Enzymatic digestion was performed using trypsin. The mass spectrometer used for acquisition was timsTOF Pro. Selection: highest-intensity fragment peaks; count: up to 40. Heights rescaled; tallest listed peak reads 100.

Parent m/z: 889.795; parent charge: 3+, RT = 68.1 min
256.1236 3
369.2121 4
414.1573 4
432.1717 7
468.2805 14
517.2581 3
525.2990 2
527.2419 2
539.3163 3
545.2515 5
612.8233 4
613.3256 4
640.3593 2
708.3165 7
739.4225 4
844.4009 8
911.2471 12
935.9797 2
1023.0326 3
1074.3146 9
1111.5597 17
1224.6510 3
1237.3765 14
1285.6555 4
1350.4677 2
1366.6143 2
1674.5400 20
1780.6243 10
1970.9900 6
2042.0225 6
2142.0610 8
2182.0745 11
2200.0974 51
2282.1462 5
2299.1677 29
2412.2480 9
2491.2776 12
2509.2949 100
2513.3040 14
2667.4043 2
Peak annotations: y8 844.4009; y11 +PGL 1111.5597; y12 +L 1224.6510; y12^2 612.8233; y19 1970.9900; y20 +A 2042.0225; y22 +GT 2200.0974; y23 +V 2299.1677; y24 +L 2412.2480; y25 +P 2509.2949; b4 369.2121; b5 +V 468.2805; b6 +G 525.2990; y22-18 2182.0745; y23-17 2282.1462; y25-18 2491.2776; internal-PLVGTA 539.3163; y12^2 isotope 613.3256
Top candidate: SAPLVGTATTQLTSDLPGLPHHGGPDK
Conf.: probable
Mods: none
Elemental formula: C116H187N33O39
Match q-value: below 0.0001